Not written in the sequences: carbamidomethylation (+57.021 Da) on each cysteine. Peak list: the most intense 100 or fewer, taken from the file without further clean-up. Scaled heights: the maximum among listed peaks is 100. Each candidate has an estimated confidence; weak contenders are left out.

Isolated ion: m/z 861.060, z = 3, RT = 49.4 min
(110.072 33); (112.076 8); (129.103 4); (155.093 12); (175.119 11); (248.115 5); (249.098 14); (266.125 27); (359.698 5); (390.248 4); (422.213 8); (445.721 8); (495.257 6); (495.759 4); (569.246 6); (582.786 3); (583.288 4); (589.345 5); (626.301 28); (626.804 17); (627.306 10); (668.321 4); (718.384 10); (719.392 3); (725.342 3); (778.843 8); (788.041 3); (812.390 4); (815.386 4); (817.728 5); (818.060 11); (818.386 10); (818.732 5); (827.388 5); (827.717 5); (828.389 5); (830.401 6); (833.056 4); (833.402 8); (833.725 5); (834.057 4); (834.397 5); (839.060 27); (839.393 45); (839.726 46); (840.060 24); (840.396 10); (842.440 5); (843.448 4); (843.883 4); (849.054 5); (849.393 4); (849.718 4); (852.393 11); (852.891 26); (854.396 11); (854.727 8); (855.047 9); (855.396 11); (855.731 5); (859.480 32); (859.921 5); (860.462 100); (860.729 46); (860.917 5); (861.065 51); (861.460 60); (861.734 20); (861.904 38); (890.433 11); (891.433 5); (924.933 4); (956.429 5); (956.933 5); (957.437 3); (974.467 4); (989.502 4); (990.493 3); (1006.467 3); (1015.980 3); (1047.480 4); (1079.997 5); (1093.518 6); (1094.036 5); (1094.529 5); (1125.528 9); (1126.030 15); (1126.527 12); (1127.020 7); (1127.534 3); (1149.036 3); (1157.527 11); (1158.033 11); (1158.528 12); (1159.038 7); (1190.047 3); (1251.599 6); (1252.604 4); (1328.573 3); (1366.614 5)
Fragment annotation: 175.12 y1; 390.25 y3; 589.35 y5; 718.38 y6; 359.70 y6²⁺; 833.40 y7; 890.43 y8; 445.72 y8²⁺; 989.50 y9; 495.26 y9²⁺; 1080.00 y19²⁺; 266.13 b2; 422.21 b4; 815.39 y7-H2O; 956.43 y17-NH3²⁺; 1149.04 y21-H2O²⁺; 248.12 b2-H2O; 249.10 b2-NH3; 855.05 p-NH3³⁺; 860.73 p³⁺; 110.07 H immonium; 495.76 y9²⁺ isotope; 719.39 y6 isotope; 861.07 p³⁺ isotope; 891.43 y8 isotope; 956.93 y17-NH3²⁺ isotope; 957.44 y17-NH3²⁺ 2nd isotope
Peptide candidates:
#1 HQGVMVGMGQKDCYVGDEAQSKR with an M+1 precursor 0.80
#2 HQGVMVGMGQ[Deamidated]KDCYVGDEAQSKR 0.05
Source protein: Beta-actin-like protein 2 (ACTBL2, Q562R1) | Protein positions: 41-63 | Species: Homo sapiens | Neutral mass: 2580.158 Da (M+1 peak)

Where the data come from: Species: Homo sapiens. Sample details: material: prostate tissue, formalin-fixed paraffin-embedded; method: Super-SILAC spike-in standard, SAX fractionation, Q Exactive; extract: whole cell protein extract, FASP digest. Protease: trypsin. Fragmentation: HCD.